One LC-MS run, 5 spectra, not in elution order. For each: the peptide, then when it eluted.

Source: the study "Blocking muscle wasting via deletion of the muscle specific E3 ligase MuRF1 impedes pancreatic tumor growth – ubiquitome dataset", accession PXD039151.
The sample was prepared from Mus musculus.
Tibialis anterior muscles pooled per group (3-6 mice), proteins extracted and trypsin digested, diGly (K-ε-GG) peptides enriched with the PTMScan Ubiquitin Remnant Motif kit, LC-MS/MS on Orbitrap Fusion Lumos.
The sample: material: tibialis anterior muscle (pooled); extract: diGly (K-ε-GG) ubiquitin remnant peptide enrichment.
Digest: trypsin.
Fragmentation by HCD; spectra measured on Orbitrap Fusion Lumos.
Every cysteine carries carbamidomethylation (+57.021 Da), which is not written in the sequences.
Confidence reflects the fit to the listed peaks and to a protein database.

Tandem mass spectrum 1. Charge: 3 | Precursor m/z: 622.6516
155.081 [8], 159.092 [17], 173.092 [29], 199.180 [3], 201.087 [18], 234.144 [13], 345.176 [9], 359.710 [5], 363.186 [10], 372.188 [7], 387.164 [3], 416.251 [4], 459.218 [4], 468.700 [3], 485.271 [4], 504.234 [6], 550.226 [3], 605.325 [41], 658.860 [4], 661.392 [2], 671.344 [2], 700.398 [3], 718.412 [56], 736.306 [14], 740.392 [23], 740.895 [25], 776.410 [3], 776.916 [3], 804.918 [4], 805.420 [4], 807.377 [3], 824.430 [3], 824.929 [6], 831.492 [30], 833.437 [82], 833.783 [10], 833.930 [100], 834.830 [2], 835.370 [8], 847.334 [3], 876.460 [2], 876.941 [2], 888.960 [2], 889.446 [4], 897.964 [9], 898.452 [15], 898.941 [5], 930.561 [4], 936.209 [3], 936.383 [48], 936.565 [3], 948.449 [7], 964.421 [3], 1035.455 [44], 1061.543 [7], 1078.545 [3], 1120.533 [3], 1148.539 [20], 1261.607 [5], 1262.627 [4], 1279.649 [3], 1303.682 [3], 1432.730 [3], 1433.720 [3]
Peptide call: AEWYRDDVLLK(gg)ESK (99%)
Fragment ions: [(159.092, "immonium W"), (173.092, "a2"), (201.087, "b2"), (234.144, "y2"), (345.176, "y3-H2O"), (359.710, "y5++"), (363.186, "y3"), (372.188, "internal K(gg)E"), (387.164, "b3"), (416.251, "y6++"), (459.218, "internal K(gg)ES"), (468.700, "b7++"), (485.271, "internal LK(gg)E"), (550.226, "b4"), (605.325, "y4"), (658.860, "y10++"), (700.398, "y5-H2O"), (718.412, "y5"), (740.392, "y11++"), (740.895, "y11++ 13C"), (824.430, "y12-H2O++"), (824.929, "y12-NH3++"), (831.492, "y6"), (833.437, "y12++"), (888.960, "y13-H2O++"), (889.446, "y13-NH3++"), (897.964, "y13++"), (930.561, "y7"), (936.383, "b7"), (1035.455, "b8"), (1120.533, "a9"), (1148.539, "b9"), (1261.607, "b10")]
RT (min): 43.5

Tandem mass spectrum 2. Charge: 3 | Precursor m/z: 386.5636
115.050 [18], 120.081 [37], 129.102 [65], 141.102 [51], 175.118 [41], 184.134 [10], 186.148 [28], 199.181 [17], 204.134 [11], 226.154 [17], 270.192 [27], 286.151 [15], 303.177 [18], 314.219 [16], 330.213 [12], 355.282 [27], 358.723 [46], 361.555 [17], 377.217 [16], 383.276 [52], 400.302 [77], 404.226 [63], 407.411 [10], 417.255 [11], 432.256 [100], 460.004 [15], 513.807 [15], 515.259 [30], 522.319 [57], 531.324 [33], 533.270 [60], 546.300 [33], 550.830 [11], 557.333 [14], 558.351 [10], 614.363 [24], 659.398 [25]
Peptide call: RIIK(gg)ETQR (99%)
Fragment ions: [(175.118, "y1"), (270.192, "b2"), (286.151, "y2-NH3"), (303.177, "y2"), (355.282, "a3"), (383.276, "b3"), (404.226, "y3"), (515.259, "y4-H2O"), (533.270, "y4")]
RT (min): 11.9

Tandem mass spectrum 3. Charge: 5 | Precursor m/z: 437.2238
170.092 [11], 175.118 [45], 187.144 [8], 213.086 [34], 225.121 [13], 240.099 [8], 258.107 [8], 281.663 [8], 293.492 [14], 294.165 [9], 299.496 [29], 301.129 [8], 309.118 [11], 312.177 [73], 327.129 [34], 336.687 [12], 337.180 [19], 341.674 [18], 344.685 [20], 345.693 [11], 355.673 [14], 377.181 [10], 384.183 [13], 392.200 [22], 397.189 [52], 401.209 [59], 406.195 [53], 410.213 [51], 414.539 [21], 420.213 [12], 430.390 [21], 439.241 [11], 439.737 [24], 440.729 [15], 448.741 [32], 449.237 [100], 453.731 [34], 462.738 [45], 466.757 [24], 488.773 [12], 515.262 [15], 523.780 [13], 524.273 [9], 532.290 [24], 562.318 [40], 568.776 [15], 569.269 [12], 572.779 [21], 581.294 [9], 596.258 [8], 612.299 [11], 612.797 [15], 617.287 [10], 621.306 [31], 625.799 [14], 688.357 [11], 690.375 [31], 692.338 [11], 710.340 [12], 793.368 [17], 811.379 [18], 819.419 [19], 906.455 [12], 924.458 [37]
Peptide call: SKGHYHTIPDNLEQLHHR (99%)
Fragment ions: [(175.118, "y1"), (213.086, "internal PD"), (225.121, "y3++"), (240.099, "internal EQ-H2O"), (258.107, "internal EQ"), (281.663, "y4++"), (294.165, "y2-H2O"), (301.129, "internal HY"), (312.177, "y2"), (327.129, "internal PDN"), (337.180, "y5-NH3++"), (345.693, "y5++"), (355.673, "b6++"), (392.200, "b4-H2O"), (397.189, "b7-H2O++"), (401.209, "y6-H2O++"), (406.195, "b7++"), (410.213, "b4"), (420.213, "y10+++"), (449.237, "y3"), (453.731, "b8-H2O++"), (462.738, "b8++"), (466.757, "y7++"), (515.262, "y8-NH3++"), (523.780, "y8++"), (562.318, "y4"), (568.776, "b10++"), (572.779, "y9-NH3++"), (581.294, "y9++"), (617.287, "b11-NH3++"), (621.306, "y10-NH3++"), (625.799, "b11++"), (690.375, "y5"), (710.340, "b6"), (793.368, "b7-H2O"), (811.379, "b7"), (819.419, "y6"), (906.455, "b8-H2O"), (924.458, "b8")]
RT (min): 28.7

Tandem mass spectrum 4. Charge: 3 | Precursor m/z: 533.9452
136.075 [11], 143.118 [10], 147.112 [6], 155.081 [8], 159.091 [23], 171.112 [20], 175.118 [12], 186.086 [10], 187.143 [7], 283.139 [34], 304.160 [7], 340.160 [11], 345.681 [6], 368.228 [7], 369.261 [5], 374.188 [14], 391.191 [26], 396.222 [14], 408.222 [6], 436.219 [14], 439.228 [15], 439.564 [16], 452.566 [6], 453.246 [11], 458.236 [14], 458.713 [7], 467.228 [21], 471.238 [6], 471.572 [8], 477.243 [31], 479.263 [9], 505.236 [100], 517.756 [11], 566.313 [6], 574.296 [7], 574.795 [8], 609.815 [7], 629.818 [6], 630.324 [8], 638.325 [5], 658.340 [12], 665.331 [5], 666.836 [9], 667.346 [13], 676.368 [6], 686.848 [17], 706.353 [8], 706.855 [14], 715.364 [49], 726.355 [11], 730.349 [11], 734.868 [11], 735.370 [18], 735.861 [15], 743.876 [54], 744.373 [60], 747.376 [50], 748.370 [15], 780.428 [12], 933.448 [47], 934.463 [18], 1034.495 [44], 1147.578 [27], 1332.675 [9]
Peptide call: LGPGQLTWK(gg)NSER (99%)
Fragment ions: [(143.118, "a2"), (155.081, "internal GP"), (159.091, "immonium W"), (171.112, "b2"), (175.118, "y1"), (186.086, "internal GQ"), (283.139, "internal PGQ"), (304.160, "y2"), (340.160, "internal GPGQ"), (374.188, "y5++"), (391.191, "y3"), (396.222, "internal PGQL"), (436.219, "b5-NH3"), (453.246, "b5"), (458.713, "y6-NH3++"), (467.228, "y6++"), (477.243, "y11+++"), (505.236, "y4"), (517.756, "y7++"), (574.296, "y8++"), (574.795, "y8++ 13C"), (629.818, "y9-NH3++"), (630.324, "y9-NH3++ 13C"), (638.325, "y9++"), (666.836, "y10++"), (706.353, "y11-H2O++"), (706.855, "y11-NH3++"), (715.364, "y11++"), (730.349, "y5-NH3"), (734.868, "y12-H2O++"), (735.370, "y12-NH3++"), (743.876, "y12++"), (744.373, "y12++ 13C"), (747.376, "y5"), (933.448, "y6"), (1034.495, "y7"), (1147.578, "y8"), (1332.675, "y10")]
RT (min): 40.2

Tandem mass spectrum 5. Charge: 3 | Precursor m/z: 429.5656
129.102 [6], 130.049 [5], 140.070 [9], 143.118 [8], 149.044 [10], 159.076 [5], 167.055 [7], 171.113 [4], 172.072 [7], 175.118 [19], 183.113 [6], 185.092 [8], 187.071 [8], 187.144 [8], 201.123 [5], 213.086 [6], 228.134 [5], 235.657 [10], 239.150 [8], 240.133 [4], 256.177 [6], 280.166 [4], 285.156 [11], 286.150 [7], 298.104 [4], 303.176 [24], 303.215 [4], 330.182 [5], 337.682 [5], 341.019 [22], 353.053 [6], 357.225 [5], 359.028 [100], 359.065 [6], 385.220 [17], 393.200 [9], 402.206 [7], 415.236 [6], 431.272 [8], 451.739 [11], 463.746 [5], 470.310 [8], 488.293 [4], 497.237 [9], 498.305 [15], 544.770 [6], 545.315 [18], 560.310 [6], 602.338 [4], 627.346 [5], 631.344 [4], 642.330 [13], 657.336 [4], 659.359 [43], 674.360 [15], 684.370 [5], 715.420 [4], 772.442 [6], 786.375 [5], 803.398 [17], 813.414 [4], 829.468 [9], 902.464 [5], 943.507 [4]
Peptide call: ETINGLNK(gg)QR (99%)
Fragment ions: [(175.118, "y1"), (213.086, "b2-H2O"), (285.156, "internal ING"), (286.150, "y2-NH3"), (303.176, "y2"), (330.182, "y4++"), (415.236, "y6++"), (463.746, "y7-NH3++"), (497.237, "b5-H2O"), (545.315, "y3"), (642.330, "y4-NH3"), (659.359, "y4"), (772.442, "y5"), (829.468, "y6"), (943.507, "y7")]
Probably mixed in: VRELEGEVENEQKR (4+), giving b2 256.177, y2 303.215, b3 385.220, y3 431.272, b4 498.305, b5 627.346, y5 674.360, b6 684.370, y6 803.398, b7 813.414, y7 902.464
RT (min): 22.5